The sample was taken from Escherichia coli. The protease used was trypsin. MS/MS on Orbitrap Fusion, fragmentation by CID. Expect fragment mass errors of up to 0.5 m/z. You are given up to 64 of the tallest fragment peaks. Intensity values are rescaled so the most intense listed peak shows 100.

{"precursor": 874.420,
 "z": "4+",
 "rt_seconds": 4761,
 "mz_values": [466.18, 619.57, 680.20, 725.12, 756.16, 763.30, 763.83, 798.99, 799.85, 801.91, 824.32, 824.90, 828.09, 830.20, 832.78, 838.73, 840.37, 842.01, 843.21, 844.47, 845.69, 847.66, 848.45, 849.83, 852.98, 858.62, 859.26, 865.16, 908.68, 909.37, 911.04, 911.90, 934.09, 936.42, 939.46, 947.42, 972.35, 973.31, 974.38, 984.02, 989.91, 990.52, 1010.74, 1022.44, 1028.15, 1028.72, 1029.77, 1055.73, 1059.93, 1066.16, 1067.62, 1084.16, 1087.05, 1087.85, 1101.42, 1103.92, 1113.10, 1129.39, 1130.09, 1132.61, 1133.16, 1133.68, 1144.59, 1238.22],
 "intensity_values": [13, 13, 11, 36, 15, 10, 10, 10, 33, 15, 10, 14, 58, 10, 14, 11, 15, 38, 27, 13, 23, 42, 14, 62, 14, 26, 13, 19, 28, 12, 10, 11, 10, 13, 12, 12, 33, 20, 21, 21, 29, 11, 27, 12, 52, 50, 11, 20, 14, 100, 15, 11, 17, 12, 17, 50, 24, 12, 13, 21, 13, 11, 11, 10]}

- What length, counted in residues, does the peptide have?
  27 residues in total.

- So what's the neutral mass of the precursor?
  3493.651 Da = 4 × (m/z − 1.00728).

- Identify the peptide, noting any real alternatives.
  VSILDENIAHDDK[+229.1629]PGLYFHEEYVDMC[+57.0215]R (near certain, 99%)

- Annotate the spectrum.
  y24+++ at 1066.16, y23+++ at 1028.15, y25+++ at 1103.92, y18+++ at 847.66, b20+++ at 842.01, y15+++ at 725.12, y7+ at 972.35, y7+ M+1 at 973.31, b17++ at 1055.73, y8+ at 1101.42, y15++ at 1087.05, b13++ at 840.37, y3+ at 466.18, b18++ at 1129.39, y16++ at 1144.59, y5+ at 680.20

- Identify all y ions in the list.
  y3, y5, y7, y8, y15, y16, y18, y23, y24 and y25.

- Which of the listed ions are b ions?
  b13, b17, b18 and b20.